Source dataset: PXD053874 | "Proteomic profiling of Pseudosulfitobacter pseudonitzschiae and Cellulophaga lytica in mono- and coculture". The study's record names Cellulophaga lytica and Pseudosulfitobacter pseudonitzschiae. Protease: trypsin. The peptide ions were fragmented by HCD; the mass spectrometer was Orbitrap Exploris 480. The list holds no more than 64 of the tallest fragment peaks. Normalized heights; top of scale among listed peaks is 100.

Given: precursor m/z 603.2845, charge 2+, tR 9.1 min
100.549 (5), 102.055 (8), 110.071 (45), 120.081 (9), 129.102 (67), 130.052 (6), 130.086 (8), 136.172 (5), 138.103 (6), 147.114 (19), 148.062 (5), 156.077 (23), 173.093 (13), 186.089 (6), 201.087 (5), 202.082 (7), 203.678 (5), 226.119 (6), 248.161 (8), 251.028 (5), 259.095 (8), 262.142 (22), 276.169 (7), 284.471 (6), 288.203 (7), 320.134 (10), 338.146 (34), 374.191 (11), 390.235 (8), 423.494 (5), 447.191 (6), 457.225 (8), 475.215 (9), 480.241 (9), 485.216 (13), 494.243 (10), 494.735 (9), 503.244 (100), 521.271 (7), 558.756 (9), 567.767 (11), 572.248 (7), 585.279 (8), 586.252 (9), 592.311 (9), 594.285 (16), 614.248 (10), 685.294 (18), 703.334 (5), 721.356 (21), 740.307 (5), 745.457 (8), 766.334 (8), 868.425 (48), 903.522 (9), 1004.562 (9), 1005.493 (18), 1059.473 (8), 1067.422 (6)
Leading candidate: AEHFEAMKDK (secure, 99%)
Chemical formula: C52H80N14O17S
Calculated monoisotopic mass: 1204.5547 Da
Error: -0.2 ppm
Matched intensity: 68%
Neutral mass: 1204.554 Da
Order taken from the database: none
Peak labels: 147.114 y1, 262.142 y2, 390.235 y3, 521.271 y4, 592.311 y5, 721.356 y6, 868.425 y7, 1005.493 y8, 503.244 y8(2+), 567.767 y9(2+), 201.087 b2, 338.146 b3, 485.216 b4, 685.294 b6, 129.102 y1-18, 130.086 y1-17, 494.243 y8-18(2+), 494.735 y8-17(2+), 558.756 y9-18(2+), 320.134 b3-18, 173.093 a2, 594.285 precursor-18(2+), 102.055 imm(E), 110.071 imm(H), 120.081 imm(F)